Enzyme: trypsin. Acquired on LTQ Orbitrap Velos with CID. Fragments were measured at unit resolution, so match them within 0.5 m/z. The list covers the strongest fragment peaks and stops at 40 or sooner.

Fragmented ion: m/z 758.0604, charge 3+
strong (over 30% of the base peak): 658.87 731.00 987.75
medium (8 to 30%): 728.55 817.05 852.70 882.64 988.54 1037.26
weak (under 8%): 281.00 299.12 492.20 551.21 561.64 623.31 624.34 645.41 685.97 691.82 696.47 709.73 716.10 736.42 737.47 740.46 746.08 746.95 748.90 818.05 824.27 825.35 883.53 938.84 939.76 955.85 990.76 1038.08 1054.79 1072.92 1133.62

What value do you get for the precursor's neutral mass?
2271.159 Da, i.e. (m/z − 1.00728) × 3.

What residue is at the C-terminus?
Lysine [K].

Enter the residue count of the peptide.
A total of 20 residues.

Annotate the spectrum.
281.00: b3-H2O; 299.12: b3; 551.21: y4; 623.31: b6-NH3; 624.34: b6-NH3 13C; 645.41: y11++; 658.87: y17+++; 691.82: y18+++; 736.42: b7-NH3; 737.47: b7-NH3 13C; 817.05: y14++; 824.27: y7; 825.35: y7 13C; 852.70: b16-H2O++; 882.64: y15++; 938.84: y16++; 987.75: y17++; 1037.26: y18++; 1133.62: y10

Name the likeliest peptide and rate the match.
QAVPLMITERPLVGTDM(ox)EQK
How sure: 0.99

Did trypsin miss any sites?
No missed sites.